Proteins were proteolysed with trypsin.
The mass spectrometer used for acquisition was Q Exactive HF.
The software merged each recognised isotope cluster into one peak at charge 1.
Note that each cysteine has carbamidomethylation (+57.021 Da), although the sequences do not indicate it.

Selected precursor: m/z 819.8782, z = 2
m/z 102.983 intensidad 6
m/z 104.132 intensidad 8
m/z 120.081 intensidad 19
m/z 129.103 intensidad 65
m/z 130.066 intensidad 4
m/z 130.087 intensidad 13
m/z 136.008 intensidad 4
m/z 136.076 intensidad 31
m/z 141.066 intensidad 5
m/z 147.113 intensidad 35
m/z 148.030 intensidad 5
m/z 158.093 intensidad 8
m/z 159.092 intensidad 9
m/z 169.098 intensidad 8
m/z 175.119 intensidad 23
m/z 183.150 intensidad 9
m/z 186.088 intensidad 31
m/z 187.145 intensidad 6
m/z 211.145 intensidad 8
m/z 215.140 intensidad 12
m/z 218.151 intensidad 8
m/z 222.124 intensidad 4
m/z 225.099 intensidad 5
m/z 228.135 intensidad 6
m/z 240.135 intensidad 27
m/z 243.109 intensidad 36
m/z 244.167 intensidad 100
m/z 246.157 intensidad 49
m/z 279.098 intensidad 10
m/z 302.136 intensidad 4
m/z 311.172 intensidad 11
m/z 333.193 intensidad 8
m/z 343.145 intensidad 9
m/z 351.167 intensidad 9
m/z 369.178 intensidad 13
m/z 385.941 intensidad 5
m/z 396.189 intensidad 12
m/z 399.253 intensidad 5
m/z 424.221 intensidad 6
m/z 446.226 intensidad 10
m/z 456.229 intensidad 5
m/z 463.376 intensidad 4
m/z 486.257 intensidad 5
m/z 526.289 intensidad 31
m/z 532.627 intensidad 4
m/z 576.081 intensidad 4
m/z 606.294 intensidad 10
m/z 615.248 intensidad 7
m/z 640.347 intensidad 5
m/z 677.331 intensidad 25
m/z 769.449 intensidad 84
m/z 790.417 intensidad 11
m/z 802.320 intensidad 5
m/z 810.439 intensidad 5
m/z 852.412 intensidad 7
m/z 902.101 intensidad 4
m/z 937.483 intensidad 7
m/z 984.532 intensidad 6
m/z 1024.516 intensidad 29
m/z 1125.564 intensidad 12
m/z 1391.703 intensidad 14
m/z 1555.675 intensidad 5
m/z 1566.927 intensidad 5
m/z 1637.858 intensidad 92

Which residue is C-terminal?
The residue is lysine (K).

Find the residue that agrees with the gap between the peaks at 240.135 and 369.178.
Gap of 129.043 observed, consistent with residue mass 129.043 for glutamate (E).

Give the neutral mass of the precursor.
1637.742 Da, from (m/z − 1.00728) × 2.

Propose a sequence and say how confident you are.
(pyro)-QKEMDSFLAQMEAK (high, 99%)

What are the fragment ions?
147.113 is y1, 218.151 is y2, 606.294 is y5, 677.331 is y6, 790.417 is y7, 937.483 is y8, 1024.516 is y9, 240.135 is b2, 369.178 is b3, 615.248 is b5, 129.103 is y1-H2O, 130.087 is y1-NH3, 222.124 is b2-H2O, 351.167 is b3-H2O, 120.081 is Imm-F

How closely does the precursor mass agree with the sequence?
Theory gives m/z 819.8787; the error is then -0.7 ppm.

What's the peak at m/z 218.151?
m/z 218.151 is assigned as y2, that is, the last 2 residues (AK), charge 1+.

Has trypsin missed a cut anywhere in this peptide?
The chain stayed uncut after K2, which makes 1.